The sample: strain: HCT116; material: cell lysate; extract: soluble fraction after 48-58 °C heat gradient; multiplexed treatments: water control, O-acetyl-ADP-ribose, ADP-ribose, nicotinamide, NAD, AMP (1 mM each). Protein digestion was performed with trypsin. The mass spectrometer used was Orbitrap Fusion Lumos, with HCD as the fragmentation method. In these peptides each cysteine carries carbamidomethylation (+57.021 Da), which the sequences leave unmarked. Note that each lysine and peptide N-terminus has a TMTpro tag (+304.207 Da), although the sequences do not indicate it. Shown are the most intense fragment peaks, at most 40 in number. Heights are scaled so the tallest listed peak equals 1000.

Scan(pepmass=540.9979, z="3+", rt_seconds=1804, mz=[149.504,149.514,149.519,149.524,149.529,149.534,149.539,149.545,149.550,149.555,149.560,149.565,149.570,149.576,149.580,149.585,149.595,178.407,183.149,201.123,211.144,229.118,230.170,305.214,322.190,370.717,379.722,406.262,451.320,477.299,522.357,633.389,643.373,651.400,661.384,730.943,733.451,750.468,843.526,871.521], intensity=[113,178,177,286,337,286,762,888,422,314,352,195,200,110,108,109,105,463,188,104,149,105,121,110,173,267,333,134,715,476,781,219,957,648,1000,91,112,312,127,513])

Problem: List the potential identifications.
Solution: TAPSPLVEAK (0.99)

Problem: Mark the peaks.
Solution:
- b4, 661.38
- b4-H2O, 643.37
- y2, 522.36
- y1, 451.32
- y3, 651.40
- b6, 871.52
- b2, 477.30
- y4, 750.47
- y3-H2O, 633.39
- internal PL-CO, 183.15
- internal PL, 211.14
- b1, 406.26
- a6, 843.53
- intact tag, 305.21
- internal VE, 229.12
- internal VE-CO, 201.12

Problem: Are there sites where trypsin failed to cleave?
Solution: No.

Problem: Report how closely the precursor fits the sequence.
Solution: The calculated m/z is 540.9987, so the error is -1.5 ppm.